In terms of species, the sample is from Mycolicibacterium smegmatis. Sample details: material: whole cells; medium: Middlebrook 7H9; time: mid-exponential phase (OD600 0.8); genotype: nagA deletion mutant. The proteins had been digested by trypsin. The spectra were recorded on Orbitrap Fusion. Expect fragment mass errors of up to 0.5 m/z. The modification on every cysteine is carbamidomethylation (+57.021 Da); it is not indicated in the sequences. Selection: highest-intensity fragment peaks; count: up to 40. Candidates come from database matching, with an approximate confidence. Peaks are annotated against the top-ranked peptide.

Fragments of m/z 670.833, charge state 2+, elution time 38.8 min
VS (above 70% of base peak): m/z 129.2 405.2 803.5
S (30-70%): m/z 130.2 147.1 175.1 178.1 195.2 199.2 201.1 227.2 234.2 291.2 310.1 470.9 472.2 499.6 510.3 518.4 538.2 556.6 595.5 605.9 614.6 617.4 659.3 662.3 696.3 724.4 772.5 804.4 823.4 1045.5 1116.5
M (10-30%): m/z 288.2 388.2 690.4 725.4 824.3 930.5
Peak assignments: 147.1 is y1 | 234.2 is y2 | 291.2 is y3 | 405.2 is y4 | 518.4 is y5 | 617.4 is y6 | 803.5 is y7 | 470.9 is y8++ | 538.2 is b5 | 724.4 is b6 | 823.4 is b7 | 388.2 is y4-NH3 | 201.1 is a2 | 510.3 is a5 | 725.4 is b6 isotope | 804.4 is y7 isotope | 824.3 is b7 isotope
Putative peptide: LDDGHWVINGSK (0.99)
Modified residues: none
Elemental formula: C59H89N17O19
Calculated monoisotopic mass: 1339.6521 Da
Intensity explained: 47%
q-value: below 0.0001
Protein match: Acyl-CoA dehydrogenase FadE19 (MSMEI_4598, I7GDZ5)
Protein positions: 148-159
Taxon: Mycolicibacterium smegmatis
Order not fixed by the main ion series: L1-G4